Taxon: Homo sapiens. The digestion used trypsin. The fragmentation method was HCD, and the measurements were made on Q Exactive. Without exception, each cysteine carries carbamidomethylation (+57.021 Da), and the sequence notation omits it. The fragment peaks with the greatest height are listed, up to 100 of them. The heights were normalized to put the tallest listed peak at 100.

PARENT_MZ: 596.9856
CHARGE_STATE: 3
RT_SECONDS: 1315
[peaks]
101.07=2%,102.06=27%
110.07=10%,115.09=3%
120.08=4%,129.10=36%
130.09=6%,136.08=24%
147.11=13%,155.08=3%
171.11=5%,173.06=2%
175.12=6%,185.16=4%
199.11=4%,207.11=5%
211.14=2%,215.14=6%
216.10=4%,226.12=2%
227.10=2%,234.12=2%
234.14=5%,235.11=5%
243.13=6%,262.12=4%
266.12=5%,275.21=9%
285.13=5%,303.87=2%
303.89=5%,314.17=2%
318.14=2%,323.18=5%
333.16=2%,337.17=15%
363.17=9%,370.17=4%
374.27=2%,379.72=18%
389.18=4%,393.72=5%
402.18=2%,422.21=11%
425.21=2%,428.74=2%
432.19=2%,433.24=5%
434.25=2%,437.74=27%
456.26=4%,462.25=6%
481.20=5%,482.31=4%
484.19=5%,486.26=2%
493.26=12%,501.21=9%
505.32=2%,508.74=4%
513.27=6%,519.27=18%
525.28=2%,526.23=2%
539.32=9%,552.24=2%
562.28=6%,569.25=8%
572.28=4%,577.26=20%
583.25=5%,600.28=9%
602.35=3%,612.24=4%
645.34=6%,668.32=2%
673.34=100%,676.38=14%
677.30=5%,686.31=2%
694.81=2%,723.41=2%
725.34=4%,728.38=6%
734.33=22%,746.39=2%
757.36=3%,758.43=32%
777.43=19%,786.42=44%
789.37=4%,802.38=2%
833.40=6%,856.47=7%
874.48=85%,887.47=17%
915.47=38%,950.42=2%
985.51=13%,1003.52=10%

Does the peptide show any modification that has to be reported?
Negative.

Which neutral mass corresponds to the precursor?
A neutral mass of 1787.935 Da follows from (m/z − 1.00728) × 3.

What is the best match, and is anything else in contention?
{"ARAYGPGIEPTGNMVKK": 0.99}

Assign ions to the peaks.
673.34 b7; 874.48 y8; 786.42 b8; 915.47 b9; 129.10 y1-H2O; 758.43 a8; 102.06 imm E; 437.74 y8^2; 136.08 imm Y; 777.43 y7; 519.27 b5; 887.47 a9; 337.17 b7^2; 676.38 y6; 147.11 y1; 985.51 y9-H2O; 493.26 y9-H2O^2; 1003.52 y9; 600.28 PTGNMV internal; 501.21 PTGNM internal; 275.21 y2; 856.47 y8-H2O; 215.14 IE-CO internal; 243.13 IE internal; 462.25 b4; 645.34 a7; 130.09 y1-NH3; 393.72 b8^2; 171.11 GI internal; 235.11 AY internal; 207.11 AY-CO internal; 370.17 PTGN internal; 199.11 PT internal; 389.18 AYGP internal; 155.08 GP internal; 227.10 EP internal; 428.74 y8-H2O^2; 318.14 YGP internal; 402.18 GNMV internal; 505.32 y4; 374.27 y3; 434.25 a4

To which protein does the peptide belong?
Filamin-A (FLNA, P21333), residues 284 to 300.

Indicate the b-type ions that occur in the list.
b4, b5, b7, b8 and b9.